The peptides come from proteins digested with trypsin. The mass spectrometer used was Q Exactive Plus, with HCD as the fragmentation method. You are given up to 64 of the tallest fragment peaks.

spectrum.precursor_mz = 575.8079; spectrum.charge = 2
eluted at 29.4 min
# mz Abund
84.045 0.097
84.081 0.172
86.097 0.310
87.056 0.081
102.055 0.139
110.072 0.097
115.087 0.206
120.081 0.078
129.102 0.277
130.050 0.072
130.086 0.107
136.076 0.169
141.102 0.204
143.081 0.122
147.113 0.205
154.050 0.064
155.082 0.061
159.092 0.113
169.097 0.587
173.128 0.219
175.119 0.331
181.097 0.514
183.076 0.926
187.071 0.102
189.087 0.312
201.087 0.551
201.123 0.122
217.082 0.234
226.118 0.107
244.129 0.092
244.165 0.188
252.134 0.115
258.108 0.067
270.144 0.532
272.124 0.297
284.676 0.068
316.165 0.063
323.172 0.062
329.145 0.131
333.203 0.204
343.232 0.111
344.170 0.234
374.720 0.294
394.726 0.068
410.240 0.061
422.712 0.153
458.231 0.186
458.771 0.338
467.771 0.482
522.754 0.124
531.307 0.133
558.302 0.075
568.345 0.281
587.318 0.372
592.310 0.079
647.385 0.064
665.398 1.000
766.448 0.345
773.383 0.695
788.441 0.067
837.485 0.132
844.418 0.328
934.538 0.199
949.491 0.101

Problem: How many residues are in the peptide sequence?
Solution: It contains 12 residues.

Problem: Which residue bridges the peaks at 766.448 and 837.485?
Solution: The peaks are 71.037 apart, matching alanine (A) with residue mass 71.037.

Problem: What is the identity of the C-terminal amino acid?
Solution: Lysine, written K.

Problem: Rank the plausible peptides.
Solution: SEPATPPGAPVK
Confidence in the match: 99%
Could also be: none

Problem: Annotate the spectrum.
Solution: 147.113 (y1); 343.232 (y3); 568.345 (y6); 284.676 (y6++); 665.398 (y7); 333.203 (y7++); 766.448 (y8); 837.485 (y9); 934.538 (y10); 467.771 (y10++); 217.082 (b2); 129.102 (y1-H2O); 130.086 (y1-NH3); 374.720 (y8-H2O++); 410.240 (y9-H2O++); 458.771 (y10-H2O++); 189.087 (a2); 226.118 (internal-PGA); 252.134 (internal-PPG); 270.144 (internal-PAT); 323.172 (internal-PPGA); 84.045 (imm E-H2O); 84.081 (imm K-NH3); 102.055 (imm E)

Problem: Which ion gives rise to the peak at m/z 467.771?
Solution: That peak, m/z 467.771, is y10++: the last 10 residues (PATPPGAPVK), charge 2+.

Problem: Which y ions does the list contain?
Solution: y1, y3, y6, y7, y8, y9 and y10.